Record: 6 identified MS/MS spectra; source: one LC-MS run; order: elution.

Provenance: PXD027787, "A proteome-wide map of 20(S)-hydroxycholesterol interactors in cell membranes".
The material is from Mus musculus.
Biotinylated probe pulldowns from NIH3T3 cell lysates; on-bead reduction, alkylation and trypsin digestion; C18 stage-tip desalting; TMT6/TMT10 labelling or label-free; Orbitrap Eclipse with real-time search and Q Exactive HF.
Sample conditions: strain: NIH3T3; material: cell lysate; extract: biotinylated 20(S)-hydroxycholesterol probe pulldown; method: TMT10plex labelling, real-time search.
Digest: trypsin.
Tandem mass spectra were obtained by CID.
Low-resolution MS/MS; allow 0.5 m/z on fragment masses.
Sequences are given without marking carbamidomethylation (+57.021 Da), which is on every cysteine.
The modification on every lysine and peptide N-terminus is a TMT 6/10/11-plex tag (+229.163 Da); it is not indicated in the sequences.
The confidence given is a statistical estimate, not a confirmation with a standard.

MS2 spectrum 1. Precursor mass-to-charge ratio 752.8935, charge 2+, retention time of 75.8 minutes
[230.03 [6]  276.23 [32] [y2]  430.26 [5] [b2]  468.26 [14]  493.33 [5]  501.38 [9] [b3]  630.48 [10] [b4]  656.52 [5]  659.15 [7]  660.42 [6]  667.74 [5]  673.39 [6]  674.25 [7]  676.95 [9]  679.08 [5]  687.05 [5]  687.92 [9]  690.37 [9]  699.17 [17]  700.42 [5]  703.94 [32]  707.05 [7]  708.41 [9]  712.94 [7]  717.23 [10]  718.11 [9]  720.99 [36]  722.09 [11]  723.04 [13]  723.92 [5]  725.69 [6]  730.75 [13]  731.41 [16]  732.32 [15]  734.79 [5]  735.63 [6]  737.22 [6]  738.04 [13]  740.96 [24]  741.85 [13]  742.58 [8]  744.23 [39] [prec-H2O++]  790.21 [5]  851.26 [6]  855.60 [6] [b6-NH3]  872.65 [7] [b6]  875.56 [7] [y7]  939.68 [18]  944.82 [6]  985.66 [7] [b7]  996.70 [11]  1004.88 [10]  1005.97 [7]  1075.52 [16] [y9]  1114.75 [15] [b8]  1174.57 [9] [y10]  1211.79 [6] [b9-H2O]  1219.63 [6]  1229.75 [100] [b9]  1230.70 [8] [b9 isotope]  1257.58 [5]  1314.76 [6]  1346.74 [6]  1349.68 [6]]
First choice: TVAEQNLEDTR, 99%
Calculated monoisotopic mass: 1503.7732 Da | Bonds covered: 8 of 10 | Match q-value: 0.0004 | From protein: Golgin subfamily A member 1 (Golga1, Q9CW79)

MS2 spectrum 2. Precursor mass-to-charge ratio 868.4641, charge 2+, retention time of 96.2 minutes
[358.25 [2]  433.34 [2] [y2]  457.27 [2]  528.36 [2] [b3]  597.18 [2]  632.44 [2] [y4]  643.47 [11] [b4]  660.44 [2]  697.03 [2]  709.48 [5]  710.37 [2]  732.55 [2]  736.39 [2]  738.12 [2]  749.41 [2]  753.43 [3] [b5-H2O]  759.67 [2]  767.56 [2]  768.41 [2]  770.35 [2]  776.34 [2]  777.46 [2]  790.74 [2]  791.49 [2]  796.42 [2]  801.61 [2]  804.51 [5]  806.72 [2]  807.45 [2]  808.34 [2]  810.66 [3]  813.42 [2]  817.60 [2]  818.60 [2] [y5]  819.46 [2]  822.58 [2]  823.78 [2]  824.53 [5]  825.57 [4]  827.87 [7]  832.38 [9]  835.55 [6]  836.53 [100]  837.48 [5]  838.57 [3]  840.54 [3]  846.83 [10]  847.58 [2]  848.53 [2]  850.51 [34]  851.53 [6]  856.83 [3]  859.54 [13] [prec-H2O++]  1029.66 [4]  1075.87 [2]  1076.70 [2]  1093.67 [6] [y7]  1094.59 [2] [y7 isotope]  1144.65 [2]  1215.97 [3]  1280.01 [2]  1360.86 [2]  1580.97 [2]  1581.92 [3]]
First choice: QVADQM(+15.99)WQAGK, 90%
Calculated monoisotopic mass: 1734.9129 Da | Bonds covered: 5 of 10 | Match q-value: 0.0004 | From protein: Protein YIPF3 (Yipf3, Q3UDR8)

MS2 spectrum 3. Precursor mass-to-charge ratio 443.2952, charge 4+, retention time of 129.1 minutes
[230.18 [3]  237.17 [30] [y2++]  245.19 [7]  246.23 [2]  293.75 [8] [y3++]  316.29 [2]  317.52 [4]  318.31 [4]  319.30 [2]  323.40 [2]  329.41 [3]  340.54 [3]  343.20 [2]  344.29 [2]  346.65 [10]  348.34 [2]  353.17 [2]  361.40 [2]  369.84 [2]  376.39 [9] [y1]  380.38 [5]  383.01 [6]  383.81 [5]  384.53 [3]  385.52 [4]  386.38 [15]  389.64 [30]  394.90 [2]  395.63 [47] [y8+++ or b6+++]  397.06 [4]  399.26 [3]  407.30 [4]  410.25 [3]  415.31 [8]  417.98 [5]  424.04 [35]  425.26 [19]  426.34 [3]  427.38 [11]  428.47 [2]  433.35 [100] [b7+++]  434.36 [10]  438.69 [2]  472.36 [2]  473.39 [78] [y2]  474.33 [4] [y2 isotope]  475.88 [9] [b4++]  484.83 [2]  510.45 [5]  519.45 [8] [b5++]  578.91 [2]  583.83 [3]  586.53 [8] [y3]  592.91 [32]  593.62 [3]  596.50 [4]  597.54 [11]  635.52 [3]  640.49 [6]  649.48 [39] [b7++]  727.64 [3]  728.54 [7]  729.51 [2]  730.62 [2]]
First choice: KLLHSFLPK, 99%
Calculated monoisotopic mass: 1769.1536 Da | Bonds covered: 5 of 8 | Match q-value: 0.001

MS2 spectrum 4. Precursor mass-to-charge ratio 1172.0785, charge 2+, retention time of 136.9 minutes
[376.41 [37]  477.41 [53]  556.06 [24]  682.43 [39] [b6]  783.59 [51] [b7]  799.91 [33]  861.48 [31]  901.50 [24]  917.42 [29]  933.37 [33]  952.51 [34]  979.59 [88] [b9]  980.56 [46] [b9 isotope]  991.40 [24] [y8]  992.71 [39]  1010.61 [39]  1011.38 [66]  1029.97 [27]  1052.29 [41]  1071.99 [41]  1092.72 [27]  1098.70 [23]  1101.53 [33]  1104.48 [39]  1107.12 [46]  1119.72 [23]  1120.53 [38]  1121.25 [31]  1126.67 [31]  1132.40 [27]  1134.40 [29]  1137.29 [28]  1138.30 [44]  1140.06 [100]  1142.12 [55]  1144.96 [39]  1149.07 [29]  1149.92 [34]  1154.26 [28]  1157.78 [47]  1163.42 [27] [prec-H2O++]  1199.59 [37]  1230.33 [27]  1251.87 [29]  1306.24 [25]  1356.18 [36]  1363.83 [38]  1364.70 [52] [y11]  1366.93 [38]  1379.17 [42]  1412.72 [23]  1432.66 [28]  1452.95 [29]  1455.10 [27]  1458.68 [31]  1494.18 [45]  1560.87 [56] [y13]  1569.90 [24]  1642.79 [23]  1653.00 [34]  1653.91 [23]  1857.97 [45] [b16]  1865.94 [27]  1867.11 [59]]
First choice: GGGPALTPVPEFCTEDVDPR, 90%
Calculated monoisotopic mass: 2342.1416 Da | Bonds covered: 5 of 19 | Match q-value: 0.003 | From protein: Beta-1,3-glucosyltransferase (B3glct, Q8BHT6)

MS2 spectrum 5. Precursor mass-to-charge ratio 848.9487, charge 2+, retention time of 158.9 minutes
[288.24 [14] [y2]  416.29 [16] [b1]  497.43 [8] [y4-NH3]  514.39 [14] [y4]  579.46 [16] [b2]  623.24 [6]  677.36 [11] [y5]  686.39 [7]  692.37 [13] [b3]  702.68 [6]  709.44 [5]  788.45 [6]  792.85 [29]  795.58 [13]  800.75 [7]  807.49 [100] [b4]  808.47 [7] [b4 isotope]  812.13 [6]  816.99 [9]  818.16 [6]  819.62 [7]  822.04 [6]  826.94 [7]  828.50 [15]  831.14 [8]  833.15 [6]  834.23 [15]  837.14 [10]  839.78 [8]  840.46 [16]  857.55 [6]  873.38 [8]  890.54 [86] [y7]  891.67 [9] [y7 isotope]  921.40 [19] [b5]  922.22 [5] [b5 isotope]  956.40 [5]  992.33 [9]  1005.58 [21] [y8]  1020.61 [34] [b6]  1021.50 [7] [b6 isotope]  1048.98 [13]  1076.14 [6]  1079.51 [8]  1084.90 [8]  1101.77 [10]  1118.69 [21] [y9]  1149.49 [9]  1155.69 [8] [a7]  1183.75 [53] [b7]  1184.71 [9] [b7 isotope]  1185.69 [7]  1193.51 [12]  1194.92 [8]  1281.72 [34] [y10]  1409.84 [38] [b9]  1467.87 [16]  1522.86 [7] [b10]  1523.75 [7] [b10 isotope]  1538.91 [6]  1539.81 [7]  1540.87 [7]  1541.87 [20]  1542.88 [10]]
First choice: WYLDNVYPELR, 99%
Calculated monoisotopic mass: 1695.8823 Da | Bonds covered: 9 of 10 | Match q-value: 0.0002 | From protein: Polypeptide N-acetylgalactosaminyltransferase 2 (Galnt2, Q6PB93)

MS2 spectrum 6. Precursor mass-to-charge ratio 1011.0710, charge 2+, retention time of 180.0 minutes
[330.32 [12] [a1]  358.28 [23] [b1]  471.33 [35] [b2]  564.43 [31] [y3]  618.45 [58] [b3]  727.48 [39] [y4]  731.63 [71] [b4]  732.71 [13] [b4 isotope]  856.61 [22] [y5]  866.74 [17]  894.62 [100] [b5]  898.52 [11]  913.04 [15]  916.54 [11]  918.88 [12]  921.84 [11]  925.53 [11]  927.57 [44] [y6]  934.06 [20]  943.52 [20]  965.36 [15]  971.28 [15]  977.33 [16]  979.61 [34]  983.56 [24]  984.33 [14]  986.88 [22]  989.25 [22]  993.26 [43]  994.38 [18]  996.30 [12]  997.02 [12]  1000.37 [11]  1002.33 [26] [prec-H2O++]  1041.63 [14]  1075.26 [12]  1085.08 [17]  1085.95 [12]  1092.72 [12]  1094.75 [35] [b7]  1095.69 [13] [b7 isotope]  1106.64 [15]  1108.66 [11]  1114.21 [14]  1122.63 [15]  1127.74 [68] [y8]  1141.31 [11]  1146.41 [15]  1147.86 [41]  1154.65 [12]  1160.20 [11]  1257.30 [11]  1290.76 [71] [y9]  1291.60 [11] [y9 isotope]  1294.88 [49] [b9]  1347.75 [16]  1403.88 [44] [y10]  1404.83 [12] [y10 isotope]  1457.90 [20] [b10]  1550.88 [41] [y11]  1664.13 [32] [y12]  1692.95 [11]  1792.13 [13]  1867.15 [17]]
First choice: QLFLYLSAEYSTK, 99%
Calculated monoisotopic mass: 2020.1287 Da | Bonds covered: 9 of 12 | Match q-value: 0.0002